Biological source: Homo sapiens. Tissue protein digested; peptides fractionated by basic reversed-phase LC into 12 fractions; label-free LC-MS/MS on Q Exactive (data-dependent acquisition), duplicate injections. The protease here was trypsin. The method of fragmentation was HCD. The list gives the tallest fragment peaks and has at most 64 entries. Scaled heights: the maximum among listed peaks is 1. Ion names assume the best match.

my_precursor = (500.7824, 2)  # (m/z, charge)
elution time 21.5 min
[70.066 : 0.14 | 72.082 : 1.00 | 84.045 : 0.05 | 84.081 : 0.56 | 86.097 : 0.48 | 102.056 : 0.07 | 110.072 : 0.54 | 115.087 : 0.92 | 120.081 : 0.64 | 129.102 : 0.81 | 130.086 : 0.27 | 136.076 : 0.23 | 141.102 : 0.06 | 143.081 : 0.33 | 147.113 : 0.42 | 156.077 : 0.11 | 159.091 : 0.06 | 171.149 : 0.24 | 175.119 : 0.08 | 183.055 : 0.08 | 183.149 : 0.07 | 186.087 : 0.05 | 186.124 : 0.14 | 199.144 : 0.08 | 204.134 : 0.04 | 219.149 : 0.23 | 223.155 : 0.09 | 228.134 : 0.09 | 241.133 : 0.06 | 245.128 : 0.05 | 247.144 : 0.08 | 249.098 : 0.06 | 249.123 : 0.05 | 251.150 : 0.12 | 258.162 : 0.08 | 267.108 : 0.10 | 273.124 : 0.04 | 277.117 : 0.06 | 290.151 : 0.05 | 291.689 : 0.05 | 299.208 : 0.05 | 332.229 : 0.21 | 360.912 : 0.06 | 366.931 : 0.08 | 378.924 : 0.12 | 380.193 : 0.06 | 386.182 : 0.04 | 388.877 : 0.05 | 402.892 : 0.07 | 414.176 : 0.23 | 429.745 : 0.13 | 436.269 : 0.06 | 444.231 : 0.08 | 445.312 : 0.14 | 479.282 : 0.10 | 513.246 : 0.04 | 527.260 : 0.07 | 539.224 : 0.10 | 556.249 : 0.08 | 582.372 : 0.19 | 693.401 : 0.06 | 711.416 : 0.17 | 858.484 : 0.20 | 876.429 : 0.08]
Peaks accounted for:
y1 +K	147.113
y3 +GK	332.229
y4 +I	445.312
y5 +H	582.372
y5(2+)	291.689
y6 +E	711.416
y7 +F	858.484
y7(2+)	429.745
b1 +(+43.01)-V	143.081
b2 +F	290.151
b4 +EH	556.249
y1-H2O	129.102
y1-NH3	130.086
y6-H2O	693.401
a1	115.087
int GK	186.124
int HI-CO	223.155
int EH-H2O	249.098
int FE-CO	249.123
int HI	251.150
int EH	267.108
int FE	277.117
int IGK	299.208
int EHI	380.193
int FEH	414.176
int HIGK	436.269
int FEHI	527.260
Imm-V	72.082
Imm-E-H2O	84.045
Imm-K-NH3	84.081
Imm-L/I	86.097
Imm-E	102.056
Imm-H	110.072
Imm-F	120.081
Peptide: (+43.01)-VFEHIGKK (98%)
Precursor mass error: +0.1 ppm; Matched intensity: 76%; Cleavages seen: 6 of 7; Source protein: Catalase (CAT, P04040); Organism: Homo sapiens; Precursor neutral mass: 999.550 Da; Stretches of unproven order: G6-K7